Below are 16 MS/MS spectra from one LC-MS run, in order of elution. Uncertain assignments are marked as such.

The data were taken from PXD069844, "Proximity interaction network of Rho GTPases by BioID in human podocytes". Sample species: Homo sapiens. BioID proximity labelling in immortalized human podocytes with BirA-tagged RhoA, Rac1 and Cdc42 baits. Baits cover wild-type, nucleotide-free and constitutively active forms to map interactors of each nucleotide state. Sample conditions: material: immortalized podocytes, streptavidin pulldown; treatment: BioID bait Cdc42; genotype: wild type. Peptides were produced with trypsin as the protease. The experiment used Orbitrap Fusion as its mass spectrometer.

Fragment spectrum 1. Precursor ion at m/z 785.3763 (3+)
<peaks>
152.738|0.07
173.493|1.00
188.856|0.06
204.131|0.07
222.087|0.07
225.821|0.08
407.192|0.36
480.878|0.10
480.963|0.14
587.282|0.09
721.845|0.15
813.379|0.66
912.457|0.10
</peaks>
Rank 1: KKGQEADLEAGGEEVPEAN(-nh3)GSAGK
ID confidence: very weak
Alternatives: none in contention
Assignments: 813.379: y9 | 407.192: y9^2 | 721.845: b14^2 | 587.282: y7

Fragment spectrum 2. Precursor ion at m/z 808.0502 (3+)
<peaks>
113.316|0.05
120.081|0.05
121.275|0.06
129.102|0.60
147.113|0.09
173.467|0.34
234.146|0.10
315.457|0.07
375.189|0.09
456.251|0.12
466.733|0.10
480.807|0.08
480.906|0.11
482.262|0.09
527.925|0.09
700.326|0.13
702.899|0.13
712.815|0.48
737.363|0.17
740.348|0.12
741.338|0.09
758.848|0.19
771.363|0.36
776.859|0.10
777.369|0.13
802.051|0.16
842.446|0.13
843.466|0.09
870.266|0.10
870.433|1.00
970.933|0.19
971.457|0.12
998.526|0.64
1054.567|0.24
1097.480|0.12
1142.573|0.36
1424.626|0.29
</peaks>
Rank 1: (fo)-ADRETVAVKPTENNEEEFTSK
ID confidence: moderate
Alternatives: ADRET(fo)VAVKPTENNEEEFTSK, very weak
Assignments for the leading candidate: 870.433: b8 | 998.526: b9 | 129.102: y1-18 | 712.815: y12^2 | 771.363: b7 | 1424.626: y12 | 970.933: b17^2 | 802.051: parent-18^3 | 700.326: b6 | 1097.480: y9 | 740.348: y6 | 776.859: y13^2 | 234.146: y2 | 482.262: y4 | 147.113: y1 | 120.081: imm. F

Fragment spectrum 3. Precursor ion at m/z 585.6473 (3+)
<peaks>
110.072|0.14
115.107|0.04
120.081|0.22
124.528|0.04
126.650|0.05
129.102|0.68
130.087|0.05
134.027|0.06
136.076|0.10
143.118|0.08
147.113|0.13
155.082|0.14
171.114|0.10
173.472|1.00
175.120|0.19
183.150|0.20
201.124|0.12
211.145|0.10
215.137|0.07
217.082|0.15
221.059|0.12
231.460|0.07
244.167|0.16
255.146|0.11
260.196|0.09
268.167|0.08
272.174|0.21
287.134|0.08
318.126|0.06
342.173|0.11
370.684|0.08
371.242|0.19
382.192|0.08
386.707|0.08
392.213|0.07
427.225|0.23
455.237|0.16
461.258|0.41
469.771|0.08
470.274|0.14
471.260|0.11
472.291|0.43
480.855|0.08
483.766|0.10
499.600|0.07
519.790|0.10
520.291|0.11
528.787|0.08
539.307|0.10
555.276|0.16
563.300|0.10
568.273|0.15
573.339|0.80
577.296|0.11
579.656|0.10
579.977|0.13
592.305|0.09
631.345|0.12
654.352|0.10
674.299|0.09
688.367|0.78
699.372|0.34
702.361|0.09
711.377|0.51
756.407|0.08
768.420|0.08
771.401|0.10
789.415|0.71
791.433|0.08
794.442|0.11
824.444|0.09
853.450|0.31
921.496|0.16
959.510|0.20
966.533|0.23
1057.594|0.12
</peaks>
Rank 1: KGEK(fo)DIPGLTDTTVPR
ID confidence: weak
Alternatives: (fo)-KGEKDIPGLTDTTVPR, very weak; K(fo)GEKDIPGLTDTTVPR, very weak
Assignments for the leading candidate: 573.339: y5 | 688.367: y6 | 789.415: y7 | 472.291: y4 | 699.372: b6 | 853.450: b8 | 427.225: b8^2 | 966.533: b9 | 272.174: y2 | 183.150: int(IP-28) | 959.510: y9 | 175.120: y1 | 371.242: y3 | 217.082: int(TD) | 568.273: b5-18 | 155.082: int(PG) | 579.977: parent-17^3 | 201.124: int(TV) | 255.146: y2-17 | 471.260: b4 | 520.291: y10-18^2 13C | 171.114: int(GL) | 771.401: y7-18 | 211.145: int(IP) | 483.766: b9^2 | 519.790: y10-18^2 | 528.787: y10^2 | 268.167: int(IPG) | 143.118: int(GL-28)

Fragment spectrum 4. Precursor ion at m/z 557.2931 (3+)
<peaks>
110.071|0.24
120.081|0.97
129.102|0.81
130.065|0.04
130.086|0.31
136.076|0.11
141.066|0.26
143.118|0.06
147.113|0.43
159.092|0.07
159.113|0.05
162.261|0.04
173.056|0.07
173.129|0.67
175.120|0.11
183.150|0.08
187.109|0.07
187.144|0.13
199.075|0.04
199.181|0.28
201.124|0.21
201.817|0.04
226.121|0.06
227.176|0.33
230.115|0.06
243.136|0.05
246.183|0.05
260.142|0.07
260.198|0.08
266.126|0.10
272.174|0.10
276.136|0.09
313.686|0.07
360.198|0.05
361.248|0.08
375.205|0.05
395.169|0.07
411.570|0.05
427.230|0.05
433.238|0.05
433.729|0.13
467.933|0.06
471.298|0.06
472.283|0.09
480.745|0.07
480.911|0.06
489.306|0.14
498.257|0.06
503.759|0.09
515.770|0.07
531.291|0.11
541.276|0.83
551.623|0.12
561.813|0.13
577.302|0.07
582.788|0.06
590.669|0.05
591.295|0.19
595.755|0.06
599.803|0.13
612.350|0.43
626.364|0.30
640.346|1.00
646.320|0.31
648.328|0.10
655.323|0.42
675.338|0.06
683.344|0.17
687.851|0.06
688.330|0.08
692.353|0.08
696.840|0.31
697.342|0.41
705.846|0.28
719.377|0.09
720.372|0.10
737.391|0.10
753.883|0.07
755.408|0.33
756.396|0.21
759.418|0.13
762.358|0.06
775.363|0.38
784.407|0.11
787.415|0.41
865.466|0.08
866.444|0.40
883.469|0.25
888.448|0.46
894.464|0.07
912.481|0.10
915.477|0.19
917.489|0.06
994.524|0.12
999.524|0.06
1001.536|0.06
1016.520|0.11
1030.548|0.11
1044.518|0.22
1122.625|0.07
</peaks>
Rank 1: (fo)-LRENVFQEHQTLK
ID confidence: moderate
Alternatives: none in contention
Assignments: 640.346: b5 | 120.081: imm. F | 541.276: b4 | 129.102: y1-18 | 147.113: y1 | 612.350: a5 | 655.323: b10^2 | 787.415: b6 | 697.342: b11-18^2 13C | 866.444: y7-17 | 755.408: y6 | 130.086: y1-17 | 646.320: b10-18^2 | 696.840: b11-18^2 | 626.364: y5 | 705.846: b11^2 | 883.469: y7 | 110.071: imm. H | 1044.518: b8 | 756.396: y12-17^2 | 591.295: b9^2 | 915.477: b7 | 489.306: y4 | 433.729: y7-17^2 | 759.418: a6 | 551.623: parent-17^3 | 1030.548: y8 | 1016.520: a8 | 266.126: int(HQ) | 737.391: y6-18 | 276.136: int(FQ) | 472.283: y4-17 | 865.466: y7-18 | 260.198: y2 | 361.248: y3 | 515.770: y8^2 | 753.883: b12-17^2 | 313.686: y5^2 | 395.169: int(QEH) | 471.298: y4-18 | 230.115: int(QT) | 375.205: int(VFQ) | 433.238: y7-18^2 | 427.230: b3

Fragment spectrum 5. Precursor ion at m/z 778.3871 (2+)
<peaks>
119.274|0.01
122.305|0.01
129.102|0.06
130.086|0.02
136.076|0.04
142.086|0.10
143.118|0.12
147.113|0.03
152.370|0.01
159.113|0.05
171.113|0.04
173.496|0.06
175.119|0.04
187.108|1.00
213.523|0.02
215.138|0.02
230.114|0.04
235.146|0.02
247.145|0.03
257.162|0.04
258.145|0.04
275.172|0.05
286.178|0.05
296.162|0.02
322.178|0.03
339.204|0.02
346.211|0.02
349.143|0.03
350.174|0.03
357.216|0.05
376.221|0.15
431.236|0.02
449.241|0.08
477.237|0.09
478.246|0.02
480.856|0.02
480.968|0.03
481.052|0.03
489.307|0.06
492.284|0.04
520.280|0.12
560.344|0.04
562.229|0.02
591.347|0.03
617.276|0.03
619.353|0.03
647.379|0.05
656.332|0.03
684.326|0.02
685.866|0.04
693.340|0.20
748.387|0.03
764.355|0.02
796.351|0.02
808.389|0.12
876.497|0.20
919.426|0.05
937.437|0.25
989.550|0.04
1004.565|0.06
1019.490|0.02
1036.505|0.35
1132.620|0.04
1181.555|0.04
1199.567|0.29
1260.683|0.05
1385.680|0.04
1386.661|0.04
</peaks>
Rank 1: AVK(cm)YVEC(cm)SALTQK
ID confidence: moderate
Alternatives: none in contention
Assignments: 1036.505: y9 | 1199.567: y10 | 937.437: y8 | 693.340: y11^2 | 376.221: y3 | 808.389: y7 | 143.118: a2 | 520.280: b4 | 449.241: int(VK(cm)Y) | 489.307: y4 | 129.102: y1-18 | 286.178: int(VK(cm)) | 919.426: y8-18 | 357.216: b3 | 275.172: y2 | 647.379: y6 | 1181.555: y10-18 | 492.284: a4 | 1385.680: y11 | 258.145: y2-17 | 230.114: int(TQ) | 257.162: y2-18 | 560.344: y5 | 171.113: b2 | 136.076: imm. Y | 147.113: y1 | 748.387: b6 | 350.174: int(K(cm)Y) | 619.353: b5 | 322.178: int(K(cm)Y-28) | 215.138: int(LT) | 1019.490: y9-17 | 684.326: y11-18^2 | 339.204: b3-18 | 130.086: y1-17

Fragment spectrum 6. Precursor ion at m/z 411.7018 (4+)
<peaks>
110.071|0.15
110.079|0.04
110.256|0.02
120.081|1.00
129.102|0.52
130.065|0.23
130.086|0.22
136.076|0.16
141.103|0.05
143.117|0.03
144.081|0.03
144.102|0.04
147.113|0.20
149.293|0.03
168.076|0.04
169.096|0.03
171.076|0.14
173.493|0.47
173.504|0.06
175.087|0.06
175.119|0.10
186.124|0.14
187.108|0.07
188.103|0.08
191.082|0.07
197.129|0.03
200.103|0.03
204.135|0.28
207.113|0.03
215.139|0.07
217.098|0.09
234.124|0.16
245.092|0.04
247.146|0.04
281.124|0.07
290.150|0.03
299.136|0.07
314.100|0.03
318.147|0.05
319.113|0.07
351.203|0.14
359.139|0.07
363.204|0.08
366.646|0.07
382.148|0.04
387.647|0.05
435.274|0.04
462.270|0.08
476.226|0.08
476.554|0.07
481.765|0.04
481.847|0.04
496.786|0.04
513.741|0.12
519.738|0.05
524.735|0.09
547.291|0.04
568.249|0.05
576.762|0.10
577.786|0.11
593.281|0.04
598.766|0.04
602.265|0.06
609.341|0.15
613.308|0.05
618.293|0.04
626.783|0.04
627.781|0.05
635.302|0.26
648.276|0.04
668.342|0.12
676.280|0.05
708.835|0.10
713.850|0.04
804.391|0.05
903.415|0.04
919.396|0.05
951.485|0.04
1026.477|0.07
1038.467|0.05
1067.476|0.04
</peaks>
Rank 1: unknown

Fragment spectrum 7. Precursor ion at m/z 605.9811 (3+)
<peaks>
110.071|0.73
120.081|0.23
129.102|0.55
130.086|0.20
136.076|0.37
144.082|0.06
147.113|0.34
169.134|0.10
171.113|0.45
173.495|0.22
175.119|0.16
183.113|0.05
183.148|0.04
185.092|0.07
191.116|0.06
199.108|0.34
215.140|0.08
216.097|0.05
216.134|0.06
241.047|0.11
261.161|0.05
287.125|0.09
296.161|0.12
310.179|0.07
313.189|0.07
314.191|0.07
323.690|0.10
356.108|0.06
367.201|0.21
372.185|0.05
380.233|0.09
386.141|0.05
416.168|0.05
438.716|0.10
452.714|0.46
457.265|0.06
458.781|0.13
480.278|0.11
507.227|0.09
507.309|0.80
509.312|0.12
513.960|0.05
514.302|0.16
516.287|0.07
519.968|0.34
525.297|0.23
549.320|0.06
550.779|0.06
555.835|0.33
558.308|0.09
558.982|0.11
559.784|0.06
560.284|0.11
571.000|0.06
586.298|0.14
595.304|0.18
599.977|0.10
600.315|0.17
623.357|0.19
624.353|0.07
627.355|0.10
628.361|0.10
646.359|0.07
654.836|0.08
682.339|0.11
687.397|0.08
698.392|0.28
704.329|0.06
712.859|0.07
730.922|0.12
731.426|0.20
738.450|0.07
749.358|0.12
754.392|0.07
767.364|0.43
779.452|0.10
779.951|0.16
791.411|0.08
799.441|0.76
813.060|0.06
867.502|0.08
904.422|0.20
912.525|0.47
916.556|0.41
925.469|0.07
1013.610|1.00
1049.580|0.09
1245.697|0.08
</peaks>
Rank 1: (fo)-DDPSKPVHLTAFLGYK
ID confidence: strong
Alternatives: none in contention
Modifications: formylation on the N-terminus; Matched intensity: 60%; Organism: Homo sapiens
Assignments: 799.441: y7 | 110.071: imm. H | 129.102: y1-18 | 912.525: y8 | 452.714: b8^2 | 171.113: int(LG) | 767.364: b7 | 136.076: imm. Y | 519.968: y14^3 | 147.113: y1 | 698.392: y6 | 525.297: y9^2 | 120.081: imm. F | 367.201: y3 | 130.086: y1-17 | 904.422: b8 | 731.426: y13^2 13C | 623.357: y11^2 | 595.304: b11^2 | 600.315: parent-17^3 | 779.951: y14^2 13C | 586.298: b11-18^2 | 509.312: int(PSKPV) | 749.358: b7-18 | 730.922: y13^2 | 480.278: y4 | 241.047: b2-18 | 599.977: parent-18^3 | 779.452: y14^2 | 627.355: y5 | 1049.580: y9 | 558.308: y15^3 | 1245.697: y11 | 687.397: y12^2 | 215.140: int(LT) | 516.287: y9-18^2 | 310.179: y2 | 313.189: int(PSK) | 185.092: int(PS) | 216.134: int(SK) | 559.784: b10^2 | 550.779: b10-18^2 | 356.108: b3 | 261.161: int(FL)

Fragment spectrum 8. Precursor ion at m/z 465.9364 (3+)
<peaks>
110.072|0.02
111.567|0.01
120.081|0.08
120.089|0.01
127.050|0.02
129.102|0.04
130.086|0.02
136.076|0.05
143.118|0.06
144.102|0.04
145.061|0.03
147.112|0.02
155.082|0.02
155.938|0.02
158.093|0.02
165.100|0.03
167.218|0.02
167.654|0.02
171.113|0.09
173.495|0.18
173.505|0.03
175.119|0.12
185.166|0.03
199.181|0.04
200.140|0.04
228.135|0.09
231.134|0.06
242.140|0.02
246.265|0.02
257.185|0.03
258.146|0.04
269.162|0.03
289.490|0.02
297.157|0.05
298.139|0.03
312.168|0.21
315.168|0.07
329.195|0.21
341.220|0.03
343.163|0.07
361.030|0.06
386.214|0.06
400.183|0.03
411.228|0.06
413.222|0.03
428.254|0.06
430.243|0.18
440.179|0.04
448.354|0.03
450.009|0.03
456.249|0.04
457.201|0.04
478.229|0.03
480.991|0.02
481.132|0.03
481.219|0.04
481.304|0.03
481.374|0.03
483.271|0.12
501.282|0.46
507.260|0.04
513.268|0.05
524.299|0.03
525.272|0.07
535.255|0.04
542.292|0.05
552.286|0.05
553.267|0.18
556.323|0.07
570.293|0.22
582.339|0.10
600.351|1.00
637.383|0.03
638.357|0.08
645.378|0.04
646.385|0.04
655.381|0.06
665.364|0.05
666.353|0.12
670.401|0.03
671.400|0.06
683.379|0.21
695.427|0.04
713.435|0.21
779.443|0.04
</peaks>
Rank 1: LGN(deam)GINIIVATPGR
ID confidence: very strong
Alternatives: none in contention
Modifications: deamidation on N3; Matched intensity: 68%; Organism: Homo sapiens
Assignments: 600.351: y6 | 501.282: y5 | 570.293: b6 | 312.168: y3-17 | 329.195: y3 | 713.435: y7 | 683.379: b7 | 430.243: y4 | 553.267: b6-17 | 175.119: y1 | 483.271: y5-18 | 666.353: b7-17 | 582.339: y6-18 | 171.113: b2 | 228.135: int(IN) | 315.168: a4 | 343.163: b4 | 428.254: a5 | 655.381: a7 | 143.118: a2 | 552.286: b6-18 | 665.364: b7-18 | 695.427: y7-18 | 200.140: int(IN-28) | 779.443: b8-17 | 456.249: b5 | 258.146: a3 | 341.220: int(INI) | 413.222: y4-17 | 165.100: y3^2 | 400.183: int(N(deam)GIN) | 242.140: y5-18^2 | 158.093: y1-17 | 155.082: int(PG)

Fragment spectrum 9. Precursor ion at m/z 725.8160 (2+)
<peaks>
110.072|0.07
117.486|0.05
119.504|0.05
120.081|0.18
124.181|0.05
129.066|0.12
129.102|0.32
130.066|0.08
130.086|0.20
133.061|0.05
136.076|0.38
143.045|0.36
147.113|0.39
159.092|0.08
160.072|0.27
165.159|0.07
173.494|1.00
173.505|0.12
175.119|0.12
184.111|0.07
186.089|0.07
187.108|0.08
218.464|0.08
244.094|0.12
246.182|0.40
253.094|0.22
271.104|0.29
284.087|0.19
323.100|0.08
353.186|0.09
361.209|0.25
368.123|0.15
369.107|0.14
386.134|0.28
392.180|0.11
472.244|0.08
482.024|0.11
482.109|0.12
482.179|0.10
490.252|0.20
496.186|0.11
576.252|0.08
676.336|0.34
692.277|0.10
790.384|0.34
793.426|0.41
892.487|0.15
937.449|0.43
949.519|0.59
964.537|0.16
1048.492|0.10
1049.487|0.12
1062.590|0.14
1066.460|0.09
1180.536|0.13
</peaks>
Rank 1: (fo)-GGQDQFNWEDVK
ID confidence: moderate
Alternatives: none in contention
Assignments: 937.449: y7 | 246.182: y2 | 147.113: y1 | 143.045: b2 | 676.336: y5 | 790.384: y6 | 129.102: y1-18 | 271.104: b3 | 386.134: b4 | 361.209: y3 | 253.094: b3-18 | 490.252: y4 | 130.086: y1-17 | 120.081: imm. F | 368.123: b4-18 | 369.107: b4-17 | 1180.536: y9 | 1049.487: y8-17 13C | 244.094: int(QD) | 496.186: b5-18 | 1048.492: y8-17 | 472.244: y4-18 | 159.092: imm. W | 186.089: int(GQ)

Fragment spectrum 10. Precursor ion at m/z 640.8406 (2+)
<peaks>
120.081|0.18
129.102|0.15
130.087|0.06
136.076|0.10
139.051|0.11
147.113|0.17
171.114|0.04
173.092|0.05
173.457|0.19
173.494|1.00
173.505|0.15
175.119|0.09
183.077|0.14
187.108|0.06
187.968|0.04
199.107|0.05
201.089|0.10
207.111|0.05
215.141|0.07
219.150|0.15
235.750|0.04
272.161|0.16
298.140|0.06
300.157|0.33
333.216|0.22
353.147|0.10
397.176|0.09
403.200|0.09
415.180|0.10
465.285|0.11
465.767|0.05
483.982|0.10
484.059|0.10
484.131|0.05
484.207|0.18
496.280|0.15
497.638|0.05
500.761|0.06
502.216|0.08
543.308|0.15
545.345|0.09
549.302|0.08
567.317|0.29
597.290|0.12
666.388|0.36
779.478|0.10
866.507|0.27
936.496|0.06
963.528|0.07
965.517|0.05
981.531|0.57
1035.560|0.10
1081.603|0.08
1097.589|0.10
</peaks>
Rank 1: (fo)-TAVDSLVAYSVK
ID confidence: strong
Alternatives: none in contention
Modifications: formylation on the N-terminus; Matched intensity: 53%; Organism: Homo sapiens
Assignments: 981.531: y9 | 666.388: y6 | 300.157: b3 | 567.317: y5 | 866.507: y8 | 333.216: y3 | 484.207: b5-18 | 147.113: y1 | 272.161: a3 | 129.102: y1-18 | 496.280: y4 | 183.077: b2-18 | 597.290: b6-18 | 779.478: y7 | 201.089: b2 | 415.180: b4 | 136.076: imm. Y | 397.176: b4-18 | 502.216: b5 | 549.302: y5-18 | 963.528: y9-18 | 130.087: y1-17 | 187.108: int(SV) | 173.092: a2 | 171.114: int(AV)

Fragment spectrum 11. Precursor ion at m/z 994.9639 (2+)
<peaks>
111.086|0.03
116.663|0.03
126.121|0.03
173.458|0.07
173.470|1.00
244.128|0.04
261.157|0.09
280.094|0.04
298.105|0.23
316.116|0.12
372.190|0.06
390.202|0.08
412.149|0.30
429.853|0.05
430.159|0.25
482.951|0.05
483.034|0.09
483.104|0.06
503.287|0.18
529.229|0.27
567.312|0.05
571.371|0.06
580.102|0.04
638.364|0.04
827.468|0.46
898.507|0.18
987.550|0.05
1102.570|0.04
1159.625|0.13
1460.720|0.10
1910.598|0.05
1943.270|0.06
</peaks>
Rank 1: (fo)-DATNVGDEGGFAPNILENK
ID confidence: strong
Alternatives: none in contention
Modifications: formylation on the N-terminus; Matched intensity: 58%; Organism: Homo sapiens
Assignments: 827.468: y7 | 412.149: b4-18 | 529.229: b5 | 430.159: b4 | 298.105: b3-18 | 898.507: y8 | 503.287: y4 | 1159.625: y11 | 316.116: b3 | 1460.720: y14 | 261.157: y2 | 390.202: y3 | 372.190: y3-18 | 244.128: y2-17

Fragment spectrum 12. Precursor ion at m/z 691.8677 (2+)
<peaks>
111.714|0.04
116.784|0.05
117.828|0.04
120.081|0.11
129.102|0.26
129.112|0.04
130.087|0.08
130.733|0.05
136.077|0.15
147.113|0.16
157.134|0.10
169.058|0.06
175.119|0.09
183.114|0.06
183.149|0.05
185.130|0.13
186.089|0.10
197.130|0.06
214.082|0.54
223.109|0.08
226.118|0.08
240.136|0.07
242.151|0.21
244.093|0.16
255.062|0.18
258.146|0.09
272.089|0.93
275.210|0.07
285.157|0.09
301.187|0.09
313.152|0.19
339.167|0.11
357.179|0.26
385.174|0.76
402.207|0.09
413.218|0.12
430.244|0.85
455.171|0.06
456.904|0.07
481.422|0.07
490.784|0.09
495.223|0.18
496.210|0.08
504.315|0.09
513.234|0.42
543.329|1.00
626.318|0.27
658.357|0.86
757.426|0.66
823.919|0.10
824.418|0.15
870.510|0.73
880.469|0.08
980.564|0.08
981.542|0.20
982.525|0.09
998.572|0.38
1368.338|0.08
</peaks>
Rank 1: (fo)-NELQLVDLPTGR
ID confidence: moderate
Alternatives: none in contention
Assignments: 543.329: y5 | 272.089: b2 | 658.357: y6 | 430.244: y4 | 385.174: b3 | 870.510: y8 | 757.426: y7 | 513.234: b4 | 998.572: y9 | 626.318: b5 | 357.179: a3 | 242.151: int(LQ) | 981.542: y9-17 | 495.223: b4-18 | 255.062: b2-17 | 244.093: a2 | 413.218: y4-17 | 490.784: y9-18^2 | 175.119: y1 | 496.210: b4-17 | 980.564: y9-18

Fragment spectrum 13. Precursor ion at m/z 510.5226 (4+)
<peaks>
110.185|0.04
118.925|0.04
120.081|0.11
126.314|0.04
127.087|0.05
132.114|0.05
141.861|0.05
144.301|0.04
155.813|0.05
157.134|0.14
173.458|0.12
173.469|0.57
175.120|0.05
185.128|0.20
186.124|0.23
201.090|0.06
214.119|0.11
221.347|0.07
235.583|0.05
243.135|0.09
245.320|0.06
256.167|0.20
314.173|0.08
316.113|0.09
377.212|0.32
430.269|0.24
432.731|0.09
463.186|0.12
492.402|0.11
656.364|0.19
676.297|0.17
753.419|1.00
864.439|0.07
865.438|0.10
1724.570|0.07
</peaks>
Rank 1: NVFDEAILAALEPPEPK(cm)K
ID confidence: very weak
Alternatives: none in contention
Assignments: 753.419: y6 | 377.212: y6^2 | 430.269: y3 | 186.124: a2 | 256.167: int(LAA) | 185.128: int(AI) | 656.364: y5 | 676.297: b6 | 157.134: int(AI-28) | 463.186: int(FDEA) | 214.119: b2 | 120.081: imm. F | 865.438: y7-17 | 243.135: int(LE) | 316.113: int(DEA) | 432.731: y7-18^2 | 314.173: int(EAI) | 201.090: int(EA)

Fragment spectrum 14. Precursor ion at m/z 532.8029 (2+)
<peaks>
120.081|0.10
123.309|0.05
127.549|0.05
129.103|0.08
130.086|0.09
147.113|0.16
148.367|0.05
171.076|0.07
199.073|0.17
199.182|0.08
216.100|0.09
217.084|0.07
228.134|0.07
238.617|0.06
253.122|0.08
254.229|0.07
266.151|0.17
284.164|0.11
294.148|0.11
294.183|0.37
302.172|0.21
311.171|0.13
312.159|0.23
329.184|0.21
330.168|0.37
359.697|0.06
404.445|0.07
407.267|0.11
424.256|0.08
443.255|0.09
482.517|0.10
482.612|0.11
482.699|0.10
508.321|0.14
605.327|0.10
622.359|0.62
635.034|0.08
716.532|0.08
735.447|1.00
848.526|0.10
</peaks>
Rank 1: (fo)-STLINTLFK
ID confidence: strong
Alternatives: none in contention
Modifications: formylation on the N-terminus; Matched intensity: 74%; Organism: Homo sapiens
Assignments: 735.447: y6 | 622.359: y5 | 294.183: y2 | 330.168: b3 | 312.159: b3-18 | 302.172: a3 | 329.184: int(INT) | 199.073: b2-18 | 147.113: y1 | 508.321: y4 | 311.171: int(INT-18) | 407.267: y3 | 848.526: y7 | 605.327: y5-17 | 120.081: imm. F | 443.255: b4 | 216.100: int(NT) | 130.086: y1-17 | 129.103: y1-18 | 228.134: int(IN) | 217.084: b2

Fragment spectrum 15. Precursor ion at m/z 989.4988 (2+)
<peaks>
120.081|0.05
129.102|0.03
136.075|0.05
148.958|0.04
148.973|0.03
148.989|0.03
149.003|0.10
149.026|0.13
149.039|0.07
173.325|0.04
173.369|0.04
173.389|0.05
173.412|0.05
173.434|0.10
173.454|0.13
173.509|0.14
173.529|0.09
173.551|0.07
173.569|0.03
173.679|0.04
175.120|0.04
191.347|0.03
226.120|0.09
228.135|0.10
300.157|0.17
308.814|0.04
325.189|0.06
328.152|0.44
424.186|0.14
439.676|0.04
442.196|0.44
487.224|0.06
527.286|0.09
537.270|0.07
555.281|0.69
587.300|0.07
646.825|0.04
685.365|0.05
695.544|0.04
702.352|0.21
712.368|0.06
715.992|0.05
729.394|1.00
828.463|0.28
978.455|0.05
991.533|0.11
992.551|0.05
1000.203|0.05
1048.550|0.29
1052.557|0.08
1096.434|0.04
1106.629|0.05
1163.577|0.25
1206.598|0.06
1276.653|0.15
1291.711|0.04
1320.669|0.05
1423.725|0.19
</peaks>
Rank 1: (fo)-EGINIFLDGYVPTENLR
ID confidence: strong
Alternatives: none in contention
Modifications: formylation on the N-terminus; Matched intensity: 68%; Organism: Homo sapiens
Assignments: 729.394: y6 | 555.281: b5 | 442.196: b4 | 328.152: b3 | 1048.550: y9 | 828.463: y7 | 1163.577: y10 | 702.352: b6 | 1423.725: y12 | 300.157: a3 | 1276.653: y11 | 424.186: b4-18 | 991.533: y8 | 228.135: int(IN) | 527.286: a5 | 537.270: b5-18 | 712.368: y12^2 | 136.075: imm. Y | 120.081: imm. F | 175.120: y1

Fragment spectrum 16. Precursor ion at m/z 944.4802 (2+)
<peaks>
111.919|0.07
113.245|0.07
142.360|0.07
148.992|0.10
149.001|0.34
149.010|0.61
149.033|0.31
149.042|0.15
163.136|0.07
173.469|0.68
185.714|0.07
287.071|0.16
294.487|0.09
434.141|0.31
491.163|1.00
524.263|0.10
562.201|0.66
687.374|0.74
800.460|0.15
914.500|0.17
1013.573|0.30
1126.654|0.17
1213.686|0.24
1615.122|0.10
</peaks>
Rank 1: (fo)-C(cm)PFGALSIVNLPSNLEK
ID confidence: strong
Alternatives: none in contention
Modifications: formylation on the N-terminus and carboxymethylation on C1; Matched intensity: 58%; Organism: Homo sapiens
Assignments: 491.163: b4 | 687.374: y6 | 562.201: b5 | 434.141: b3 | 1013.573: y9 | 1213.686: y11 | 914.500: y8 | 1126.654: y10 | 287.071: b2 | 800.460: y7